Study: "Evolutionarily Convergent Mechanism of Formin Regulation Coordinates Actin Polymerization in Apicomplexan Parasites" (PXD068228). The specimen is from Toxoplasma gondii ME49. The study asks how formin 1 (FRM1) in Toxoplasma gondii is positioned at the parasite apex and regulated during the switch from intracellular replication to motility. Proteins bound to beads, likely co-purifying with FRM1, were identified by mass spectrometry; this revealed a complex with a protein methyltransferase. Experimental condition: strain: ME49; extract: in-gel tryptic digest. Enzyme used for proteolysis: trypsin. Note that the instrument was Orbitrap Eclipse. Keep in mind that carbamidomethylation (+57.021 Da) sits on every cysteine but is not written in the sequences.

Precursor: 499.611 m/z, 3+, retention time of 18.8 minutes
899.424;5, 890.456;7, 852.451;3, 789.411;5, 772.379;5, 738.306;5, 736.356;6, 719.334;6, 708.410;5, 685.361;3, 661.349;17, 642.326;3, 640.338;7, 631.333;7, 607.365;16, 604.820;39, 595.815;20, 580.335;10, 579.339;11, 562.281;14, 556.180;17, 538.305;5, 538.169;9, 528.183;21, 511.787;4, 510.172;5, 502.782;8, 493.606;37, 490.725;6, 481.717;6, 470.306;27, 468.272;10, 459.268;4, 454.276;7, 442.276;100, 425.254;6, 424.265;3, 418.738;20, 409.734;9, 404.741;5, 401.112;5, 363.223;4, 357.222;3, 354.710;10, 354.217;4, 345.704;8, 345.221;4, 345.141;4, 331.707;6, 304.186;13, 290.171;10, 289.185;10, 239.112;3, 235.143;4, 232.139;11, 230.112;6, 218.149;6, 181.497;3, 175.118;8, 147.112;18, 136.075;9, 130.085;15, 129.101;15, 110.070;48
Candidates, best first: {"RSLLHTQVSADAAK": "99%"}
Modifications: none
Elemental formula: C63H109N21O21
Theoretical neutral mass: 1495.8107 Da
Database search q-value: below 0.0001
Precursor neutral mass: 1495.811 Da
Residues whose order the peaks leave open: R1-L3, A10-D11
Peaks accounted for:
m/z 147.112: y(1)
m/z 218.149: y(2)
m/z 289.185: y(3)
m/z 562.281: y(6)
m/z 661.349: y(7)
m/z 789.411: y(8)
m/z 890.456: y(9)
m/z 357.222: b(3)
m/z 470.306: b(4)
m/z 607.365: b(5)
m/z 304.186: b(5)++
m/z 708.410: b(6)
m/z 354.710: b(6)++
m/z 418.738: b(7)++
m/z 468.272: b(8)++
m/z 511.787: b(9)++
m/z 604.820: b(11)++
m/z 640.338: b(12)++
m/z 129.101: y(1)-H2O
m/z 130.085: y(1)-NH3
m/z 772.379: y(8)-NH3
m/z 345.704: b(6)-H2O++
m/z 409.734: b(7)-H2O++
m/z 459.268: b(8)-H2O++
m/z 502.782: b(9)-H2O++
m/z 538.305: b(10)-H2O++
m/z 595.815: b(11)-H2O++
m/z 631.333: b(12)-H2O++
m/z 493.606: parent-H2O+++
m/z 230.112: TQ internal
m/z 239.112: HT internal
m/z 345.141: SADA internal
m/z 110.070: immonium H